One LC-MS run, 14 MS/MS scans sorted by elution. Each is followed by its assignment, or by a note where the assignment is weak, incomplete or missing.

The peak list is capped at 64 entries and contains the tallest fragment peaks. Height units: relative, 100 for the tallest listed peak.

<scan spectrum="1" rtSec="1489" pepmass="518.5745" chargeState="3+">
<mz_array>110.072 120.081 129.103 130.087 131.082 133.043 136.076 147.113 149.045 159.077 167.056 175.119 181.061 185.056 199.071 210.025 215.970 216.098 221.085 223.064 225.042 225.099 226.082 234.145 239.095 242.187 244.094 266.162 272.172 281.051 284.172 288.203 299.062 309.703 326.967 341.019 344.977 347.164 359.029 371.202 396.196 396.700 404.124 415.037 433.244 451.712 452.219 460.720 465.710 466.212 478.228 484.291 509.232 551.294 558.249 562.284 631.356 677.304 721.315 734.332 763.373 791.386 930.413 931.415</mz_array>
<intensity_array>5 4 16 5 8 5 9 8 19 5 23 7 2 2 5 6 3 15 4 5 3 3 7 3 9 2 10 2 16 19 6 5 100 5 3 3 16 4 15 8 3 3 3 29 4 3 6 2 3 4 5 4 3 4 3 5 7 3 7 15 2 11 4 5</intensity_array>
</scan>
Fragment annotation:
mz,ion
147.113,y_1 +K
234.145,y_2 +S
433.244,y_4 +AQ
562.284,y_5 +E
677.304,y_6 +D
734.332,y_7 +G
244.094,b_2 +DQ
558.249,b_5 +KDA
721.315,b_6 +Y
129.103,y_1-H2O
130.087,y_1-NH3
226.082,b_2-H2O
216.098,a_2
136.076,Y immonium
Top candidate: DQKDAYVGDEAQSK
Match confidence: 0.99
Error: +0.7 ppm
Cleavages seen: 9 of 13
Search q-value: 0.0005
From protein: Actin (ACT1, D7FQK6)
Species: Ectocarpus siliculosus

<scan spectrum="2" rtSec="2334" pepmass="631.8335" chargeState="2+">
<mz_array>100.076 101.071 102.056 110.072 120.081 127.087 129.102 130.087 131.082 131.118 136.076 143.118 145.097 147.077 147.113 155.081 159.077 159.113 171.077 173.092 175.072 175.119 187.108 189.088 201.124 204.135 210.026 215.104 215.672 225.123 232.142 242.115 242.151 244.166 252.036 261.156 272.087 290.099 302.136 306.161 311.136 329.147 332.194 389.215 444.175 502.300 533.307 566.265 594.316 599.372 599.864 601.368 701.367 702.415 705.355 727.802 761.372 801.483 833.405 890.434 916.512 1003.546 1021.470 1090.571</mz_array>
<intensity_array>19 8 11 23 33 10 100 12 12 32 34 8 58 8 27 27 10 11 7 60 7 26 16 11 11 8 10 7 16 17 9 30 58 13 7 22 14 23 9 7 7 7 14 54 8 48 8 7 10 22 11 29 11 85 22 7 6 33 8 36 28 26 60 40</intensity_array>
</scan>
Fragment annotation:
mz,ion
147.113,y_1 +K
204.135,y_2 +G
261.156,y_3 +G
332.194,y_4 +A
389.215,y_5 +G
502.300,y_6 +L
601.368,y_7 +V
702.415,y_8 +T
801.483,y_9 +V
916.512,y_10 +D
1003.546,y_11 +S
1090.571,y_12 +S
173.092,b_2 +AT
761.372,b_8
129.102,y_1-H2O
130.087,y_1-NH3
187.108,y_2-NH3
155.081,b_2-H2O
242.115,b_3-H2O
329.147,b_4-H2O
444.175,b_5-H2O
145.097,a_2
147.077,int. SS-CO
171.077,int. TS-H2O
175.072,int. SS
189.088,int. TS
201.124,int. VT
215.104,int. DV
242.151,int. LGA
272.087,int. SSD-H2O
290.099,int. SSD
302.136,int. SDV
Top candidate: ATSSDVTVLGAGGK
Match confidence: 0.99
Error: +0.8 ppm
Cleavages seen: 12 of 13
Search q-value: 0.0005
From protein: NAD(P)-binding domain-containing protein (Esi_0012_0056, D8LDG8)
Species: Ectocarpus siliculosus

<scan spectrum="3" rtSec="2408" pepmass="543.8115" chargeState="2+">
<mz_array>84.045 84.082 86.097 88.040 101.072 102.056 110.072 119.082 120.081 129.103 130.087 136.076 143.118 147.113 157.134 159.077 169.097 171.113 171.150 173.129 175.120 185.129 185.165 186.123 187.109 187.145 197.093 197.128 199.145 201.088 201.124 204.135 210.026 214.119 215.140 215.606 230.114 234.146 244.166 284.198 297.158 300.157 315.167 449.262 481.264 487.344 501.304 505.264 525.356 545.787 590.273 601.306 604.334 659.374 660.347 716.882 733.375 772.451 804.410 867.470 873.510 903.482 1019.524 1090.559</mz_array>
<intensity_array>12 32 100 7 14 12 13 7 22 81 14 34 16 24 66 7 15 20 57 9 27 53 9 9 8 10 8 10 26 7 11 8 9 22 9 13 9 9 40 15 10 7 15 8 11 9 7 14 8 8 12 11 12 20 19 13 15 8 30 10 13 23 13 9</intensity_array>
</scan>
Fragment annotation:
mz,ion
234.146,y_2 +KS
501.304,y_5 +GPL
659.374,y_7 +SA
772.451,y_8 +I
873.510,y_9 +T
214.119,b_2 +VN
315.167,b_3 +T
88.040,y_1-H2O
197.093,b_2-NH3
297.158,b_3-H2O
186.123,a_2
84.082,K-NH3 immonium
86.097,L/I immonium
Top candidate: VNTISAGPLKS
Match confidence: 0.85
Error: +0.3 ppm
Cleavages seen: 5 of 10
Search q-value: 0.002
From protein: Enoyl-(Acyl carrier protein) reductase (Esi_0036_0144, D8LLF7)
Species: Ectocarpus siliculosus

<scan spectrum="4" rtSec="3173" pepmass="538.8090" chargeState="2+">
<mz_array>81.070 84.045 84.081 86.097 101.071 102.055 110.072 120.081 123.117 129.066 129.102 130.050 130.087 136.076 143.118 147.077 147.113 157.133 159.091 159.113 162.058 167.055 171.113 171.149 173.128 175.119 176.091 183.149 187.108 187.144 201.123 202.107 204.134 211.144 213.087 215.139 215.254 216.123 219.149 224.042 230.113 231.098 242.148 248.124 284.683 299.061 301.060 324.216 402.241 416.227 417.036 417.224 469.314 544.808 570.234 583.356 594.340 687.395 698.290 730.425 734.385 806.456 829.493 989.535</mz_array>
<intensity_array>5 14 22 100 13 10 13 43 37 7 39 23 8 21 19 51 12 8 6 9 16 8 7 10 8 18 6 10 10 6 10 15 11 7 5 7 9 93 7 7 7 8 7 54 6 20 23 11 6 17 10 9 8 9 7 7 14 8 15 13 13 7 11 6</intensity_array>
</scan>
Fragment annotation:
mz,ion
147.077,y_1 +Q
248.124,y_2 +T
469.314,b_5
583.356,b_6 +N
730.425,b_7 +F
829.493,b_8 +V
129.066,y_1-H2O
130.050,y_1-NH3
230.113,y_2-H2O
231.098,y_2-NH3
84.045,Q-NH3 immonium
84.081,K-NH3 immonium
86.097,L/I immonium
101.071,Q immonium
120.081,F immonium
Top candidate: KGVAINFVTQ
Match confidence: 0.99
Error: +0.8 ppm
Cleavages seen: 5 of 9
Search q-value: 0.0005
From protein: RNA helicase (EIF4A, D7FQL1)
Species: Ectocarpus siliculosus

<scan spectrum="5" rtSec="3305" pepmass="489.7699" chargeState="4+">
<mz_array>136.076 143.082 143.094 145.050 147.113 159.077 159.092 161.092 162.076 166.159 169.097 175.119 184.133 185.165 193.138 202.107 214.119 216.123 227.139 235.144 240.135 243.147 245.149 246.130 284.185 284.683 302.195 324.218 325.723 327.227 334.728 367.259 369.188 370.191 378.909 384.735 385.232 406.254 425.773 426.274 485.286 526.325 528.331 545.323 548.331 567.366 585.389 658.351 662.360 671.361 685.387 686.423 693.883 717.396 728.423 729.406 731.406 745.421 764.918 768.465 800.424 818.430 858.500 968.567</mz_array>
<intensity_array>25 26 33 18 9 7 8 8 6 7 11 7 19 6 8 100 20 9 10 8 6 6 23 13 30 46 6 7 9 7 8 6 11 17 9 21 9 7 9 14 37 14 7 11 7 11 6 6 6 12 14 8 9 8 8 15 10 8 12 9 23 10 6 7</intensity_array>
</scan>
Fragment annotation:
mz,ion
147.113,y_1 +K
745.421,y_6
858.500,y_7 +I
693.883,y_12^2+
729.406,y_13^2+ +A
764.918,y_14^2+ +A
143.082,b_2 +AA
214.119,b_3 +A
485.286,y_8-NH3^2+
Top candidate: AAAAAAAAAEAEKIAEIERK selected as M+1
Match confidence: 0.90
Cleavages seen: 8 of 19
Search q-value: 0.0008
From protein: NAD(P)-binding domain-containing protein (Esi_0120_0054, D7FIH3)
Species: Ectocarpus siliculosus

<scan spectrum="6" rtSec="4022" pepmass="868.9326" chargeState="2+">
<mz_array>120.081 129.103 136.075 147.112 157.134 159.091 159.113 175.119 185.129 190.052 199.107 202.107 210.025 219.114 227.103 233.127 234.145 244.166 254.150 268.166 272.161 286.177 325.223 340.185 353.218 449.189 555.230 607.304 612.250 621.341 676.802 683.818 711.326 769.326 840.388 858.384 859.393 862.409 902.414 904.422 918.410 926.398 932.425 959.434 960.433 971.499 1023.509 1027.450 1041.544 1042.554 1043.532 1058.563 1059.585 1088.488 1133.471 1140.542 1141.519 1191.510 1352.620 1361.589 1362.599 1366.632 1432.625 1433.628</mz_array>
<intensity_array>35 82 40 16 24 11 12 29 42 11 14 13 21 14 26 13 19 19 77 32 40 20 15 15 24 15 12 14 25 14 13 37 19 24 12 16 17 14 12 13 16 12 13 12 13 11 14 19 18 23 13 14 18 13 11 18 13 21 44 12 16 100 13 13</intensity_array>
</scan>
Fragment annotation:
mz,ion
147.112,y_1 +K
234.145,y_2 +S
926.398,y_7
1027.450,y_8 +T
1140.542,y_9 +L
1366.632,y_11 +PE
683.818,y_11^2+
185.129,b_2 +AL
272.161,b_3 +S
129.103,y_1-H2O
254.150,b_3-H2O
353.218,b_4-H2O
157.134,a_2
244.166,a_3
340.185,int. PEL
120.081,F immonium
Top candidate: ALSVPELTQQC(+71.04)FDSK
Match confidence: 0.70

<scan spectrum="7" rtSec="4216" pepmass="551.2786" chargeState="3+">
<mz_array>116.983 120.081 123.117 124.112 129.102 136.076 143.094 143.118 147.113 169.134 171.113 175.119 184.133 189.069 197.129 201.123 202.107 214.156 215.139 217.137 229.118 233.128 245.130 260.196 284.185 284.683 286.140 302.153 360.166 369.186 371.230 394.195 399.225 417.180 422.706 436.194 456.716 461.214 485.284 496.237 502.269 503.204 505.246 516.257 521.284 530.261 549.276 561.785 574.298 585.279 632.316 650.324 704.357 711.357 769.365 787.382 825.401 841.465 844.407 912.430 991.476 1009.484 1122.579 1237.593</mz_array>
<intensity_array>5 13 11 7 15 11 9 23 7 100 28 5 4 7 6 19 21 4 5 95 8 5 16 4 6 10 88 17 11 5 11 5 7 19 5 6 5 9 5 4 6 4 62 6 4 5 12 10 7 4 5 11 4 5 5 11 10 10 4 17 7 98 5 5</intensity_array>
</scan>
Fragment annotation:
mz,ion
360.166,y_3 +HGF
461.214,y_4 +T
574.298,y_5 +L
711.357,y_6 +H
825.401,y_8 +GG
912.430,y_9 +S
456.716,y_9^2+
1009.484,y_10 +P
505.246,y_10^2+
561.785,y_11^2+ +L
1237.593,y_12 +D
704.357,y_14^2+ +GL
245.130,b_2 +IM
302.153,b_3 +G
530.261,b_5 +LD
991.476,y_10-H2O
496.237,y_10-H2O^2+
217.137,a_2
502.269,a_5
143.118,int. GL-CO
171.113,int. GL
189.069,int. MG
197.129,int. LT-H2O
201.123,int. LD-CO
215.139,int. LT
229.118,int. LD
286.140,int. GLD
399.225,int. GLDL
417.180,int. MGLD
436.194,int. PSGGH
549.276,int. PSGGHL
120.081,F immonium
Top candidate: IMGLDLPSGGHLTHGF
Match confidence: 0.99
Error: -2.9 ppm
Cleavages seen: 11 of 15
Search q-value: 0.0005
From protein: Serine hydroxymethyltransferase (SHMT2, D8LFD6)
Species: Ectocarpus siliculosus

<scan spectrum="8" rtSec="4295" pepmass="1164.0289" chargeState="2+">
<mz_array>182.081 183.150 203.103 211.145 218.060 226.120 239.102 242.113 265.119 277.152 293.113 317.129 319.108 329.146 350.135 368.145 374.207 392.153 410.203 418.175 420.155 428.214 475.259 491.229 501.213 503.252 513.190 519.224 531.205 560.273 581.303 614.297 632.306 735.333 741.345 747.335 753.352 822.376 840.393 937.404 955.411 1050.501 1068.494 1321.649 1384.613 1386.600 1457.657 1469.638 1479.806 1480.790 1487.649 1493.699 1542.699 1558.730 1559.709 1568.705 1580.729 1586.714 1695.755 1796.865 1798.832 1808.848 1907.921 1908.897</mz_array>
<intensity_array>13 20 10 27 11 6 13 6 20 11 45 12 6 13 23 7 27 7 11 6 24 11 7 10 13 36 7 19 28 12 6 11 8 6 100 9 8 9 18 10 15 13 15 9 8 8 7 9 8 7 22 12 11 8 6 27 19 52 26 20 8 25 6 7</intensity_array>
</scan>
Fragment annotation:
mz,ion
182.081,y_1 +Y
239.102,y_2 +G
368.145,y_3 +E
531.205,y_4 +Y
741.345,y_6 +PI
1321.649,y_12
1493.699,y_14 +GD
1580.729,y_15 +S
1695.755,y_16 +D
1808.848,y_17 +L
1907.921,y_18 +V
203.103,b_2 +TT
420.155,b_4 +GC(+57.02)
519.224,b_5 +V
632.306,b_6 +L
747.335,b_7 +D
1386.600,b_14
1487.649,b_15 +T
1586.714,b_16 +V
1796.865,b_18 +PI
350.135,y_3-H2O
242.113,b_3-H2O
501.213,b_5-H2O
614.297,b_6-H2O
1469.638,b_15-H2O
1568.705,b_16-H2O
491.229,a_5
183.150,int. PI-CO
211.145,int. PI
218.060,int. GC(+57.02)
265.119,int. YE-CO
293.113,int. YE
317.129,int. GC(+57.02)V
319.108,int. TGC(+57.02)
329.146,int. GDGV
374.207,int. PIY
418.175,int. TGC(+57.02)V
503.252,int. PIYE
560.273,int. PIYEG
Top candidate: TTGC(+57.02)VLDSGDGVSHTVPIYEGY
Match confidence: 0.99
Error: +0.4 ppm
Cleavages seen: 14 of 21
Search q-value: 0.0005
From protein: Actin (ACT1, D7FQK6)
Species: Ectocarpus siliculosus

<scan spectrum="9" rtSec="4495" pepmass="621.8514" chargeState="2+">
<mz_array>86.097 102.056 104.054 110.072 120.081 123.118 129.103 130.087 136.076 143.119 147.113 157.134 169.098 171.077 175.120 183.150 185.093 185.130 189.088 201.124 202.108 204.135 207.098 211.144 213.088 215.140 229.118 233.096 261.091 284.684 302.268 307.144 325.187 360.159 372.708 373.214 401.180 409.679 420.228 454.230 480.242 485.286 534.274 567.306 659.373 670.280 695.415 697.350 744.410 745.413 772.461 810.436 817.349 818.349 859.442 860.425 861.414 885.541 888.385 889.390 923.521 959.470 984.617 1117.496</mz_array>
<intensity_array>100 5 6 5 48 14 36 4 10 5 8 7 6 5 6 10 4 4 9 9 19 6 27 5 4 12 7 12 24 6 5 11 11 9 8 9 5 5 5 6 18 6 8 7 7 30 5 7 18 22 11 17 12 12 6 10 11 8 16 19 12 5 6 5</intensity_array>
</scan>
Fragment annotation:
mz,ion
207.098,y_2 +TS
229.118,b_2 +DL
697.350,b_6
810.436,b_7 +L
923.521,b_8 +L
189.088,y_2-H2O
201.124,a_2
454.230,int. PENL
86.097,L/I immonium
102.056,E immonium
Top candidate: DLKPENLLLTS
Match confidence: 0.75

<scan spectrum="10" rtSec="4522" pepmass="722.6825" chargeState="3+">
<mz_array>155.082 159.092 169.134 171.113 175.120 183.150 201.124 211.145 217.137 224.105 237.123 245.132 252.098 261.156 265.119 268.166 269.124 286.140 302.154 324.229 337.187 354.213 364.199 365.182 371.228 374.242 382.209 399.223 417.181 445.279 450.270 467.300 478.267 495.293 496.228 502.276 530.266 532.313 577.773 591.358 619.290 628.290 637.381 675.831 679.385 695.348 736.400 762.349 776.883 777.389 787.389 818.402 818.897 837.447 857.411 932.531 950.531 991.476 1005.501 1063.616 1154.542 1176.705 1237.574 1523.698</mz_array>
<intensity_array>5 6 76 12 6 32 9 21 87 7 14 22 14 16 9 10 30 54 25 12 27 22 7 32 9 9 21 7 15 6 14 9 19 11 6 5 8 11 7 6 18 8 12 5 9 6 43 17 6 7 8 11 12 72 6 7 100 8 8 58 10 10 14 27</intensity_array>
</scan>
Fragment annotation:
mz,ion
1523.698,y_14
762.349,y_14^2+
818.897,y_15^2+ +L
245.132,b_2 +IM
302.154,b_3 +G
530.266,b_5 +LD
217.137,a_2
Top candidate: IMGLDLPSGGHLTHGFYTYS
Match confidence: 0.60

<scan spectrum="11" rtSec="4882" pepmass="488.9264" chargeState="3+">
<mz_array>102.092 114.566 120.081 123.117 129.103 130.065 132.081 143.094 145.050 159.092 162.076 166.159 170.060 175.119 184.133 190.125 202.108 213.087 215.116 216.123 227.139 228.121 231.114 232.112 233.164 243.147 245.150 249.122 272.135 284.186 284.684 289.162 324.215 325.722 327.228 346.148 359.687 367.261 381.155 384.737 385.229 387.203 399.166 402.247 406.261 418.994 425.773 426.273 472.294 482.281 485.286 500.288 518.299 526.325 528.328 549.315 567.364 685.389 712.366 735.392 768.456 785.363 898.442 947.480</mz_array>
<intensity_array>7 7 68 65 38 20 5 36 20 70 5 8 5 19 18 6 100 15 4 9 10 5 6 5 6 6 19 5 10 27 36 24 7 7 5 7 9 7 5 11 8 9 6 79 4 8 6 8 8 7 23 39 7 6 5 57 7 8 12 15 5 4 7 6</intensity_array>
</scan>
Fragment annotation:
mz,ion
175.119,y_1 +R
289.162,y_2 +N
402.247,y_3 +L
549.315,y_4 +F
735.392,y_5 +W
947.480,y_7 +PD
518.299,b_4
272.135,y_2-NH3
359.687,y_5-NH3^2+
387.203,b_3-H2O
500.288,b_4-H2O
712.366,b_6-H2O
898.442,b_7-H2O
249.122,a_2
213.087,int. PD
399.166,int. PDW
120.081,F immonium
159.092,W immonium
Top candidate: Q(+0.98)FKIPDWFLNR
Match confidence: 0.98
Error: +0.8 ppm
Cleavages seen: 6 of 10
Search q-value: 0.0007
From protein: 40S ribosomal protein S18 (Esi_0174_0006, D8LGL2)
Species: Ectocarpus siliculosus

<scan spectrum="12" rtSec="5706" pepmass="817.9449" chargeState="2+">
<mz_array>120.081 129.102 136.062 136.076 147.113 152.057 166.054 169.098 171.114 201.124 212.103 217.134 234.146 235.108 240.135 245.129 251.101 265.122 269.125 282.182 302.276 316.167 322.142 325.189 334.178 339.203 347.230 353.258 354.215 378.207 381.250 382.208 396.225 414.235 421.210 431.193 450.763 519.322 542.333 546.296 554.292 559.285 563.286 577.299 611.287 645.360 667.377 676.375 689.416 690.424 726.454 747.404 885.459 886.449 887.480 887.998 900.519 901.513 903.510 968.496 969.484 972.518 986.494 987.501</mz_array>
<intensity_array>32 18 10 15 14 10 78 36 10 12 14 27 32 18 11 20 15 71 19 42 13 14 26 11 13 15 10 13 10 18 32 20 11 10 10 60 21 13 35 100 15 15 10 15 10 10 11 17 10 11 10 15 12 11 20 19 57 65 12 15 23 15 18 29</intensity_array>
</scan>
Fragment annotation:
mz,ion
166.054,y_1 +M(+15.99)
265.122,y_2 +V
378.207,y_3 +L
546.296,y_5 +PA
645.360,y_6 +V
235.108,b_2 +YA
334.178,b_3 +V
563.286,b_6 +ASA
747.404,b_8 +LA
201.124,y_2-CH4SO
316.167,b_3-H2O
972.518,b_11-H2O
282.182,int. PAL
339.203,int. AVPA
381.250,int. VPAL
136.076,Y immonium
Top candidate: YAVASALAATAVPALVM(+15.99)
Match confidence: 0.99
Error: +0.2 ppm
Cleavages seen: 9 of 16
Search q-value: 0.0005
From protein: Large ribosomal subunit protein uL4 C-terminal domain-containing protein (Esi_0454_0002, D7G1N6)
Species: Ectocarpus siliculosus

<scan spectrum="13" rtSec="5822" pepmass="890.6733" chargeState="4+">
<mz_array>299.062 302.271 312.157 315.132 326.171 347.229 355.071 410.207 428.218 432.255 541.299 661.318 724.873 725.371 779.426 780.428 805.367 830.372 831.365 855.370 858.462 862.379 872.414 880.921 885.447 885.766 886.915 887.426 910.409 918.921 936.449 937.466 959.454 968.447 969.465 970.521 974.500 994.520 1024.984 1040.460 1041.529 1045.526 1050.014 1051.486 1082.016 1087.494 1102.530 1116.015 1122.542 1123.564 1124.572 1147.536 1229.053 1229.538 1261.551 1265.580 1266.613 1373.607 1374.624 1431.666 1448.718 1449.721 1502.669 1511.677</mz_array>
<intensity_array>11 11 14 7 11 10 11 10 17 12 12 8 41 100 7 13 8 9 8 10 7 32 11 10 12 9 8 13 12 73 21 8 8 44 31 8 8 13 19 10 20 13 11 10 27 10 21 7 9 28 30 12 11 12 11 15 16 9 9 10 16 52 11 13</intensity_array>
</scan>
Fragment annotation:
mz,ion
432.255,y_3 +ERK
661.318,y_5 +ND
936.449,y_7 +M(+15.99)K
1051.486,y_8 +D
862.379,y_14^2+
918.921,y_15^2+ +L
968.447,y_16^2+ +V
1024.984,y_17^2+ +L
1082.016,y_18^2+ +N
1147.536,y_19^2+ +M
1229.053,y_20^2+ +Y
428.218,b_4
541.299,b_5 +I
858.462,b_8 +LGF
1102.530,b_10 +DE
1265.580,b_11 +Y
830.372,y_14-CH4SO^2+
886.915,y_15-CH4SO^2+
910.409,y_15-NH3^2+
959.454,y_16-H2O^2+
1050.014,y_18-CH4SO^2+
410.207,b_4-H2O
Top candidate: IEGQILGFDEYMNLVLDEAEEVDM(+15.99)KNDERK selected as M+1
Match confidence: 0.90
Cleavages seen: 14 of 29
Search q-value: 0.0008
From protein: Small nuclear ribonucleoprotein E (SmE, D8LD43)
Species: Ectocarpus siliculosus

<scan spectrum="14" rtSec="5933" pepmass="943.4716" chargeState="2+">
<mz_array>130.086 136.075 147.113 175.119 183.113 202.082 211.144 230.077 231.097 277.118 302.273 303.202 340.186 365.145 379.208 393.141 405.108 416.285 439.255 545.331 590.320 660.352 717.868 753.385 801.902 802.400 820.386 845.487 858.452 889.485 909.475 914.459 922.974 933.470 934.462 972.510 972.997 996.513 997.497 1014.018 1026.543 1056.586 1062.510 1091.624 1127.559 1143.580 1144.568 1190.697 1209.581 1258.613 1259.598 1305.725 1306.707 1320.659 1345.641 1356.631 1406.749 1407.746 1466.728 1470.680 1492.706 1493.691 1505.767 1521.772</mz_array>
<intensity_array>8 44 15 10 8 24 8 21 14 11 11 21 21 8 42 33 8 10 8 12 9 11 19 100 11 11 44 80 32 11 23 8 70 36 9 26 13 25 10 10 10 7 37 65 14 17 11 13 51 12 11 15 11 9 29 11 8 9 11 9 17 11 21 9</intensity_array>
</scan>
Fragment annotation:
mz,ion
175.119,y_1 +R
845.487,y_7
1091.624,y_9 +FV
1190.697,y_10 +V
1305.725,y_11 +D
1406.749,y_12 +T
202.082,b_2 +SN
365.145,b_3 +Y
934.462,precursor-H2O^2+
393.141,int. NYD
136.075,Y immonium
1407.746,y_12 M+1
Top candidate: SNYDTDVFVPIFEAIR
Match confidence: 0.99
Error: +1.5 ppm
Cleavages seen: 8 of 15
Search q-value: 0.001
From protein: Alanine--tRNA ligase (ALARS, D7FPP9)
Species: Ectocarpus siliculosus

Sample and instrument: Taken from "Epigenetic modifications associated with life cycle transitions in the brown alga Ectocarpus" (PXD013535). The material is from Ectocarpus siliculosus. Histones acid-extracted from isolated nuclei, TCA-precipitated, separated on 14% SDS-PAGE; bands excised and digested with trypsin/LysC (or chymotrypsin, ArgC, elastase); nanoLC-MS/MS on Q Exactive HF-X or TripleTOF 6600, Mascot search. Experimental condition: strain: Ec32; material: histones from isolated nuclei; extract: acid-extracted histones, SDS-PAGE gel band, protease digest. Proteins were subjected to digestion with trypsin. For these measurements the instrument was Q Exactive HF-X and fragmentation was done by HCD.